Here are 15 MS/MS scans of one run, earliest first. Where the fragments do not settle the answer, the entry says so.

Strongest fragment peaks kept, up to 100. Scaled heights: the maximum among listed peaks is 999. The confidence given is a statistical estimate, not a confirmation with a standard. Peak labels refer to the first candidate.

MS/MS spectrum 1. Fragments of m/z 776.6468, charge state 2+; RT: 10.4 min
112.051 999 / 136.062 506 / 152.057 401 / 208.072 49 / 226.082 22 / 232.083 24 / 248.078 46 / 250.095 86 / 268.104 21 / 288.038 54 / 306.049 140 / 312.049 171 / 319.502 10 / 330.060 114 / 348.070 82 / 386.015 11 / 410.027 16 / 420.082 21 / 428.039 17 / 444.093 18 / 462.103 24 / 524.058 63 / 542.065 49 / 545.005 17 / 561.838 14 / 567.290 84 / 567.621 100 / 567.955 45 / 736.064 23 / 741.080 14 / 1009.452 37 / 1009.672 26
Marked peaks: no assignments
Suggested sequence: unidentified

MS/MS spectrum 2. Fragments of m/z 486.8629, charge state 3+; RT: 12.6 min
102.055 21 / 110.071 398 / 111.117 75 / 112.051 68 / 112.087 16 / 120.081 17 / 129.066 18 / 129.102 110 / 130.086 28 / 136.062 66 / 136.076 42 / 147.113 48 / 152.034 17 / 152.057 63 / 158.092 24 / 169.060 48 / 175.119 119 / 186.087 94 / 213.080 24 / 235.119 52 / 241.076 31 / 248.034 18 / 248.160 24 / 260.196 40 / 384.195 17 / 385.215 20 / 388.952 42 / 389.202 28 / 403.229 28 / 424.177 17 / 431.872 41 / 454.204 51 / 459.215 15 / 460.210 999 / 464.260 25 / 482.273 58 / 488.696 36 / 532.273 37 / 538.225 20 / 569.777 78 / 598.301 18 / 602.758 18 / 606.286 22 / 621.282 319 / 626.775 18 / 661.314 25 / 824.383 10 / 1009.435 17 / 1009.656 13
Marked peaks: 175.119 (y1); 403.229 (y3); 532.273 (y4); 661.314 (y5); 241.076 (b2); 158.092 (y1-NH3); 385.215 (y3-H2O); 538.225 (b5-NH3); 213.080 (a2); 102.055 (immonium E); 110.071 (immonium H); 112.087 (immonium R-NH3); 136.076 (immonium Y)
Suggested sequence: HCGRTY(+79.97)EEVER
Assignment confidence: tentative
Lower-ranked matches: HCGRT(+79.97)YEEVER, doubtful
Localization is not certain.

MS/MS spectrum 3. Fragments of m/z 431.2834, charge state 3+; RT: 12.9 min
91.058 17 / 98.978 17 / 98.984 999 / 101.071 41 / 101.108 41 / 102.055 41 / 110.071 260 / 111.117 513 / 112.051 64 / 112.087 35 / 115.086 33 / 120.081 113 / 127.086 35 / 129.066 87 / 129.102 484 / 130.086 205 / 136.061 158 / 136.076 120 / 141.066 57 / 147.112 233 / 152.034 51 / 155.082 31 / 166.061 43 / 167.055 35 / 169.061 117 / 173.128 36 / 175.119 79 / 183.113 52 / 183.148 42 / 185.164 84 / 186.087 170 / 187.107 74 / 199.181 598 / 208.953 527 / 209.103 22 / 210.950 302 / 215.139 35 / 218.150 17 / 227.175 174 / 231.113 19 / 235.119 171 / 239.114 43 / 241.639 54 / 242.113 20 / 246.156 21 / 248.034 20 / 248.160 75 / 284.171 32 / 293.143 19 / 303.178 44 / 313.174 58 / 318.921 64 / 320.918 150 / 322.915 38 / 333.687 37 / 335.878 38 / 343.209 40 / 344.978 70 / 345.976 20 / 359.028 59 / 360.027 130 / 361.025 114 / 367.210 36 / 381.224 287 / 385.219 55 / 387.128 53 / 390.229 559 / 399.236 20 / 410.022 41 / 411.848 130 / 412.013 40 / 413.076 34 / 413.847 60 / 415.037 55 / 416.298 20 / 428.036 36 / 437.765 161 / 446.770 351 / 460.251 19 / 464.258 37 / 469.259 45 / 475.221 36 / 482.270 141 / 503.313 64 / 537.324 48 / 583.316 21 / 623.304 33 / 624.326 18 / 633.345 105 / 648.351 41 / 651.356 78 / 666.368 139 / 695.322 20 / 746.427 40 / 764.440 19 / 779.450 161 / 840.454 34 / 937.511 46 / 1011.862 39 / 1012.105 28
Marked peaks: no assignments
Suggested sequence: no reliable match

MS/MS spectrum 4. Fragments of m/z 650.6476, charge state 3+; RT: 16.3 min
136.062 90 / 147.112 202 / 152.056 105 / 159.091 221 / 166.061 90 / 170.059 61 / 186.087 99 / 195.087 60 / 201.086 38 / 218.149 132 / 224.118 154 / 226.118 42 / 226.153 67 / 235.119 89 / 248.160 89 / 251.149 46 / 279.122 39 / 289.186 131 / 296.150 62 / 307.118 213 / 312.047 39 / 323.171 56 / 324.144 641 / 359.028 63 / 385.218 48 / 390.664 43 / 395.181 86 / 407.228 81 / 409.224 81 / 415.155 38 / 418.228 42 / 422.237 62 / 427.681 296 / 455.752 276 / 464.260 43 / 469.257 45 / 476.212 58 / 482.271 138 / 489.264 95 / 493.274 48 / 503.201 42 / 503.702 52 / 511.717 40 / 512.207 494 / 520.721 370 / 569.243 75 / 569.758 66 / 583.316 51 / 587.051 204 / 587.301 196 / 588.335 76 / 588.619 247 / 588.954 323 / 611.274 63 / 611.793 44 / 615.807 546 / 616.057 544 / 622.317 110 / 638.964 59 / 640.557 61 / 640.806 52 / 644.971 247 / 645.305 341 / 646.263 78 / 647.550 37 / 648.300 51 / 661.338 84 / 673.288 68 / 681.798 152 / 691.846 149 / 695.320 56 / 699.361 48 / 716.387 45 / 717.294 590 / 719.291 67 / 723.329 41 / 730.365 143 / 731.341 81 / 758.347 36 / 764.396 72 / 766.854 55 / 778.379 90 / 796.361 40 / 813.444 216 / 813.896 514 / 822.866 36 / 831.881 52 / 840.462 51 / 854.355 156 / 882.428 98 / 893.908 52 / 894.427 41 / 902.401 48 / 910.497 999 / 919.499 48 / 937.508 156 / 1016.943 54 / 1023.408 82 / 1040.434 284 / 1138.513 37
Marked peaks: 147.112 (y1); 218.149 (y2); 289.186 (y3); 418.228 (y4); 489.264 (y5); 588.335 (y6); 716.387 (y7); 813.444 (y8); 407.228 (y8++); 910.497 (y9); 455.752 (y9++); 778.379 (y14++); 813.896 (y15++); 882.428 (y16++); 588.619 (y16+++); 324.144 (b2); 395.181 (b3); 1040.434 (b8); 520.721 (b8++); 569.243 (b9++); 681.798 (b11++); 731.341 (b12++); 766.854 (b13++); 699.361 (y7-NH3); 390.664 (b6-NH3++); 1023.408 (b8-NH3); 511.717 (b8-H2O++); 512.207 (b8-NH3++); 673.288 (b11-NH3++); 758.347 (b13-NH3++); 822.866 (b14-NH3++); 296.150 (a2); 644.971 (precursor-NH3+++); 201.086 (AE internal); 226.118 (PQ internal); 323.171 (PPQ internal); 422.237 (PPQV internal); 493.274 (PPQVA internal); 622.317 (PPQVAE internal); 159.091 (immonium W); 588.954 (y16+++ iso1); 645.305 (precursor-NH3+++ iso1)
Suggested sequence: WHAMRDQDPPQVAEAAK
Assignment confidence: confident
Modified residues: none; Bond coverage: 12 of 16

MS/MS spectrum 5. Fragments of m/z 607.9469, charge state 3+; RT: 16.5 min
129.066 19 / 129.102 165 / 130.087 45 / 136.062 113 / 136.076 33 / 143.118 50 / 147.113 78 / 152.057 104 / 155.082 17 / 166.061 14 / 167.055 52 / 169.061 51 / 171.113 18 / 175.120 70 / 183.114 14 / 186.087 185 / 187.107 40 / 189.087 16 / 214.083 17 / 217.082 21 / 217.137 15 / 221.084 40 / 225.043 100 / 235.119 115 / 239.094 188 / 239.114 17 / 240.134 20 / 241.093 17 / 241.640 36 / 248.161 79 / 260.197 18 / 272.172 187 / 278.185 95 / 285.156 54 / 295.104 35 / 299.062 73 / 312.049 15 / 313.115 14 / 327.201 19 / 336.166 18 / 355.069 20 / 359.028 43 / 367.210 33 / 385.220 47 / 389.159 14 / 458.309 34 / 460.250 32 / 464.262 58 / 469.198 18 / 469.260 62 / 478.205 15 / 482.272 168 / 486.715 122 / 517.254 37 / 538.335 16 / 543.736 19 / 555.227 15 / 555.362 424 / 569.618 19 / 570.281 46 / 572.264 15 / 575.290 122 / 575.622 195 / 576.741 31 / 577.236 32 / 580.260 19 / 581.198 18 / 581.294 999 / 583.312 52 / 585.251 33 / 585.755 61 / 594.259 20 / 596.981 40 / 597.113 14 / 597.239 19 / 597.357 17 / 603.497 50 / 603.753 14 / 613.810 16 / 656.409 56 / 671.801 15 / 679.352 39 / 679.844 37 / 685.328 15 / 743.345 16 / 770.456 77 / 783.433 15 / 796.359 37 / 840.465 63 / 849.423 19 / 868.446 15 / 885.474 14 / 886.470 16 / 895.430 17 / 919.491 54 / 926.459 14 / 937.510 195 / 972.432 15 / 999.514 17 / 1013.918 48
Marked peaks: 175.120 (y1); 458.309 (y4); 555.362 (y5); 278.185 (y5++); 389.159 (b3); 517.254 (b4); 743.345 (b6); 972.432 (b8); 486.715 (b8++); 543.736 (b9++); 538.335 (y5-NH3); 478.205 (b8-NH3++); 585.251 (b10-H3PO4++); 575.290 (precursor-H3PO4+++); 575.622 (precursor-H3PO4+++ iso1)
Suggested sequence: CREKPENDNT(+79.97)PGILR
Assignment confidence: fairly confident
Modified residues: phosphorylation on T10; Bond coverage: 8 of 14

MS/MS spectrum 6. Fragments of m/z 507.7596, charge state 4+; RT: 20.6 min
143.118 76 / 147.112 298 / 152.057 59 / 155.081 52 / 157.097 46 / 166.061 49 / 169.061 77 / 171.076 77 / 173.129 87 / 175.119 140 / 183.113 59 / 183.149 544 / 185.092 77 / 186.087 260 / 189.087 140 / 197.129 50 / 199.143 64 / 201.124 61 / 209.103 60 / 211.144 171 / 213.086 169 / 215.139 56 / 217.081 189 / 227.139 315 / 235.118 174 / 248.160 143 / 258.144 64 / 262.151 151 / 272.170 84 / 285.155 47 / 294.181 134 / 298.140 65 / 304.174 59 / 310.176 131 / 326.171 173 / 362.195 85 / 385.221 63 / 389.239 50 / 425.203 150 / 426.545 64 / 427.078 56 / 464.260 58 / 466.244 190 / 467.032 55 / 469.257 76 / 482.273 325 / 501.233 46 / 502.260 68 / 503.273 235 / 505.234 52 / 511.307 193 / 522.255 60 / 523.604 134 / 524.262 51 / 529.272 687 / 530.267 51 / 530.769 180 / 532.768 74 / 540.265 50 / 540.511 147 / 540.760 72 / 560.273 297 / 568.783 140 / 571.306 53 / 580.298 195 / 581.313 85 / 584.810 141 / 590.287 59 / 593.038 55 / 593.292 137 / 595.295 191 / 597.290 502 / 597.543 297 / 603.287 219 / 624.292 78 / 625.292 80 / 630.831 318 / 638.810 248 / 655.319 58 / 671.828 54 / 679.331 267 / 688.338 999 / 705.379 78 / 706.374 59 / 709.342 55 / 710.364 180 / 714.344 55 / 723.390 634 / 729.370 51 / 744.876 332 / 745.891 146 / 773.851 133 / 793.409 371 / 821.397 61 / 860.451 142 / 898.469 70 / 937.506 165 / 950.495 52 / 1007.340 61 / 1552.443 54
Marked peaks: no assignments
Suggested sequence: unknown

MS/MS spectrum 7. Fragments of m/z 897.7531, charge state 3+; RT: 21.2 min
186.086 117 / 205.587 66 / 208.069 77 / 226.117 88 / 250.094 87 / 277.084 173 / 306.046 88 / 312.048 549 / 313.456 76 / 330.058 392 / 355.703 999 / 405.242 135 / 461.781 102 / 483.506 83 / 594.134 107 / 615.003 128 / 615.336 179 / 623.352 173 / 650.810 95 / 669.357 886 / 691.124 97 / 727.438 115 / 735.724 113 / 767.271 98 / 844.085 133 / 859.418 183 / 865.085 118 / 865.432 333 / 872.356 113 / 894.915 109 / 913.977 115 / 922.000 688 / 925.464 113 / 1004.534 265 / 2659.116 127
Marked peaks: 355.703 (y6++); 405.242 (y7++); 461.781 (y8++); 623.352 (y11++); 922.000 (y16++); 865.085 (precursor-H3PO4+++)
Suggested sequence: MELECY(+79.97)PTENRPPEIVPGRPQR
Assignment confidence: tentative

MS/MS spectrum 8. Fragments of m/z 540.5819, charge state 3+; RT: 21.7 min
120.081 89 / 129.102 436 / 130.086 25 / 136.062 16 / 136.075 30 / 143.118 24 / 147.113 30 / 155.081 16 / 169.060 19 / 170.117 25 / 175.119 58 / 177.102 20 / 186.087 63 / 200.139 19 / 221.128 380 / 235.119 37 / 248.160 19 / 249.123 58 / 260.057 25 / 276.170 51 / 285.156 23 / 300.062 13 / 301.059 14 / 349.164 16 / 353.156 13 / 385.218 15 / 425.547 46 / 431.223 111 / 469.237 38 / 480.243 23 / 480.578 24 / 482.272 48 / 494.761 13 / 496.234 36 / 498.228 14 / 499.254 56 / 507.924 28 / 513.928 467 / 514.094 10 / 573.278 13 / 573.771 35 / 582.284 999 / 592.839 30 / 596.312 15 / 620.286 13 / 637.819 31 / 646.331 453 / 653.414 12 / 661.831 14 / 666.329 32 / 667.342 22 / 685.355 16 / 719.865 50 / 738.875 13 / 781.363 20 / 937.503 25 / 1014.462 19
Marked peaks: 175.119 (y1); 349.164 (y3); 496.234 (y4); 666.329 (y6); 781.363 (y7); 469.237 (y8++); 582.284 (y10++); 646.331 (y11++); 431.223 (y11+++); 719.865 (y12++); 480.243 (y12+++); 573.278 (y10-H2O++); 573.771 (y10-NH3++); 637.819 (y11-NH3++); 507.924 (precursor-H3PO4+++); 276.170 (FK internal); 498.228 (PERD internal); 120.081 (immonium F); 480.578 (y12+++ iso1)
Suggested sequence: T(+79.97)FKPERDGLFCAR
Assignment confidence: fairly confident
Modified residues: phosphorylation on T1; Bond coverage: 9 of 12

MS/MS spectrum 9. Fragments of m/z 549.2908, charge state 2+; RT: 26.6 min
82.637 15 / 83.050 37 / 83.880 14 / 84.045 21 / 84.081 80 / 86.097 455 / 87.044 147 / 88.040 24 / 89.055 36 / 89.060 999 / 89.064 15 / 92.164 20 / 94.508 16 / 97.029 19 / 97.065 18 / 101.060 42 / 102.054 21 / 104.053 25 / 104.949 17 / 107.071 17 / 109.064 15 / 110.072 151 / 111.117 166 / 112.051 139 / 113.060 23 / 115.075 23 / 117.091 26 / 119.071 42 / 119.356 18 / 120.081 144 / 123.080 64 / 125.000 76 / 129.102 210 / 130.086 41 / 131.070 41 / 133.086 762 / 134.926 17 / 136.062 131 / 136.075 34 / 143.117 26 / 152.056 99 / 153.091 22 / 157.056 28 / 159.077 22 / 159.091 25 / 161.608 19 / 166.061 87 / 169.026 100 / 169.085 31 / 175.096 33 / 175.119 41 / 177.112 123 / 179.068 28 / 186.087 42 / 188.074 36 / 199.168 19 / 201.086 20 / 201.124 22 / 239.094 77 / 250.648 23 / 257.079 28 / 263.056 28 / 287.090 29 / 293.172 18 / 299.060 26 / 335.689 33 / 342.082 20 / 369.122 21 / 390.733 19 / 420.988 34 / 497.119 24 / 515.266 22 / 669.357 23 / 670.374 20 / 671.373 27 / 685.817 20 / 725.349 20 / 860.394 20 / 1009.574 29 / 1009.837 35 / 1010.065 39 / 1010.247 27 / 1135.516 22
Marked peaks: no assignments
Suggested sequence: no reliable match

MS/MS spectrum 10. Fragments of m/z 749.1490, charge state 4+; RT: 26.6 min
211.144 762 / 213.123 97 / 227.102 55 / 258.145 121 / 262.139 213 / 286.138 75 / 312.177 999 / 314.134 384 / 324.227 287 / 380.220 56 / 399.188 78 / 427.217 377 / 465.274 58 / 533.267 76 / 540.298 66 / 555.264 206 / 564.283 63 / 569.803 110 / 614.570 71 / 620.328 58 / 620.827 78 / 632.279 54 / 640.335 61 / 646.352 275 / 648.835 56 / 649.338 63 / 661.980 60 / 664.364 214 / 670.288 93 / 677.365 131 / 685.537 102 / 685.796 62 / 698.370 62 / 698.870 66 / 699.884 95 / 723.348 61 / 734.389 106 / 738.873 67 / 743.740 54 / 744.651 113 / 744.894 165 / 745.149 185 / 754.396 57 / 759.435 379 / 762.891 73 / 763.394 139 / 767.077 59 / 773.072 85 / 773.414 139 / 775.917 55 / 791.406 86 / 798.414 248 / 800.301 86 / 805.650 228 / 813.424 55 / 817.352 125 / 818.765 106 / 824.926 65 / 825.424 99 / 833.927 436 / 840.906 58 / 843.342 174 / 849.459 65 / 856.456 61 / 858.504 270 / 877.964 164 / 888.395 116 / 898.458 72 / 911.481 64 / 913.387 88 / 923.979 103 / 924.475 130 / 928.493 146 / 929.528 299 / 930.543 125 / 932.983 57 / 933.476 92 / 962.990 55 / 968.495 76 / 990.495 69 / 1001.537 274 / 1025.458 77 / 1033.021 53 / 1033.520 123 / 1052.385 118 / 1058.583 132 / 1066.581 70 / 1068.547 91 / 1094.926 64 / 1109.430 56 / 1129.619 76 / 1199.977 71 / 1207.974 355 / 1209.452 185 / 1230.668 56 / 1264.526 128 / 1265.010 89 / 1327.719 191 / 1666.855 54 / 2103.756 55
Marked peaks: no assignments
Suggested sequence: not identified

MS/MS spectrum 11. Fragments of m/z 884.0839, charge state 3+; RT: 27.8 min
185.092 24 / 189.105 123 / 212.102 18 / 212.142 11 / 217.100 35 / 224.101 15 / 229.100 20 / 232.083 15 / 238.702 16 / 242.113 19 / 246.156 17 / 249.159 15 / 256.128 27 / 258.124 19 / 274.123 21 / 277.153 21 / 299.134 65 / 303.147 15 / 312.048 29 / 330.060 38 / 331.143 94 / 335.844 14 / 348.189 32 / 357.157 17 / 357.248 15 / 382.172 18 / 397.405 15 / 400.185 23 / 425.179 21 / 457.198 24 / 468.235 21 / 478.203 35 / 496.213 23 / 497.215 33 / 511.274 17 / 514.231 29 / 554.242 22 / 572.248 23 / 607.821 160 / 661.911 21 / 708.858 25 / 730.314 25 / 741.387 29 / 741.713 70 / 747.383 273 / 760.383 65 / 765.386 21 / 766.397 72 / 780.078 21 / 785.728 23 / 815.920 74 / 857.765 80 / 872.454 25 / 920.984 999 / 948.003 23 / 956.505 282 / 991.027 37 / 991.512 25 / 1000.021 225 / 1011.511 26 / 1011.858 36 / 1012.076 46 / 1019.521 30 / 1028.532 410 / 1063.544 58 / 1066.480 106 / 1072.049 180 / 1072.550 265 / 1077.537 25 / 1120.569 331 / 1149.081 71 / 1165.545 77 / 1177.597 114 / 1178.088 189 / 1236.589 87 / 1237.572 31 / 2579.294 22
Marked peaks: 607.821 (y10++); 708.858 (y12++); 765.386 (y13++); 815.920 (y14++); 872.454 (y15++); 920.984 (y16++); 956.505 (y17++); 1000.021 (y18++); 1028.532 (y19++); 217.100 (b2); 274.123 (b3); 331.143 (b4); 948.003 (y17-NH3++); 991.027 (y18-H2O++); 991.512 (y18-NH3++); 1019.521 (y19-H2O++); 497.215 (b6-H3PO4); 554.242 (b7-H3PO4); 189.105 (a2); 303.147 (a4); 212.102 (GGP internal); 256.128 (SAP internal); 348.189 (IFS internal); 400.185 (QAAE internal)
Suggested sequence: CLGGPS(+79.97)GSAPITISDQAAEHIFSRR
Assignment confidence: leaning
Lower-ranked matches: CLGGPSGS(+79.97)APITISDQAAEHIFSRR, doubtful
Localization is not certain.

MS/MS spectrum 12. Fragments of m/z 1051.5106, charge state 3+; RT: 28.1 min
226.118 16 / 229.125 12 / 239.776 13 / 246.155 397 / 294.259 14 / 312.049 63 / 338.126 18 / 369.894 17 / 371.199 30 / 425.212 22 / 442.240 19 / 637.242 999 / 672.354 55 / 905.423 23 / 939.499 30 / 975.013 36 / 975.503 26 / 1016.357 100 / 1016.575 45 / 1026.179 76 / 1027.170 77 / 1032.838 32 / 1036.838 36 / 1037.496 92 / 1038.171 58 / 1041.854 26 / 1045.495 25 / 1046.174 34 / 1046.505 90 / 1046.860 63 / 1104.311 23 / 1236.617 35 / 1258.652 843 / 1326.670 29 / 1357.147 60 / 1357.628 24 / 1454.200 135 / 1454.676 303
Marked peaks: no assignments
Suggested sequence: unknown

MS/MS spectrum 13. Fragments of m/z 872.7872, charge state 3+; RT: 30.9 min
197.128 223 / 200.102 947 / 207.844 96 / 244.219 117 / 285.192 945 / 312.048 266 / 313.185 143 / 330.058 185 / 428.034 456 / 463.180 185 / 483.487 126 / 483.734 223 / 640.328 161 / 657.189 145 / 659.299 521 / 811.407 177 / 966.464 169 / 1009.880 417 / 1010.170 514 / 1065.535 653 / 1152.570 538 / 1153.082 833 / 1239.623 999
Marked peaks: no assignments
Suggested sequence: unknown

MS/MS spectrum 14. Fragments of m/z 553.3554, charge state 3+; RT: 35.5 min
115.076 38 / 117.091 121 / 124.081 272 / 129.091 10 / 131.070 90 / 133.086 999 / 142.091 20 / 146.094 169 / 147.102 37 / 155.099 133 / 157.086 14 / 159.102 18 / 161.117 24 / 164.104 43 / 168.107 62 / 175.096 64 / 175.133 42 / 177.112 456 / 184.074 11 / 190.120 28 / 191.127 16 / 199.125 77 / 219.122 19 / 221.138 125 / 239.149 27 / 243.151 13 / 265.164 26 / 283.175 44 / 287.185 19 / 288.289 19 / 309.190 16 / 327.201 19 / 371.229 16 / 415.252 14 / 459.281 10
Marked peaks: no assignments
Suggested sequence: no peptide assigned

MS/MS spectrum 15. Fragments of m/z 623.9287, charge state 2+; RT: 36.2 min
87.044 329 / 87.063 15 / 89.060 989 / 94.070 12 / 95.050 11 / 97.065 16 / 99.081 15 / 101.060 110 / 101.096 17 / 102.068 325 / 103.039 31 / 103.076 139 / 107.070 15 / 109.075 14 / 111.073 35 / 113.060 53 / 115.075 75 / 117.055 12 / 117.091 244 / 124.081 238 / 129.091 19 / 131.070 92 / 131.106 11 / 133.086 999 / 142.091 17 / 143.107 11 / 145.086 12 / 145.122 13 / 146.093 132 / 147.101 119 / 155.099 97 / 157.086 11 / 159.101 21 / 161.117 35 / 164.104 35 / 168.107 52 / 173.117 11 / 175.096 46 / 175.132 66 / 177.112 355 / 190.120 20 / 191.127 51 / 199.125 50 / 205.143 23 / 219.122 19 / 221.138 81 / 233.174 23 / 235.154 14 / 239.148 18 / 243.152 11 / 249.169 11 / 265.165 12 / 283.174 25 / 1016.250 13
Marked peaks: no assignments
Suggested sequence: no reliable match

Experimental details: Species of origin: Caulobacter vibrioides NA1000. The study examines three hipBA toxin-antitoxin modules in Caulobacter crescentus and their role in antibiotic persistence and phosphorylation of aminoacyl-tRNA synthetases. These runs are an initial phosphoproteome of unstressed wild-type NA1000 in exponential growth, analysed as strong cation exchange fractions enriched for phosphopeptides. The proteins underwent trypsin digestion. Setup: Q Exactive, HCD.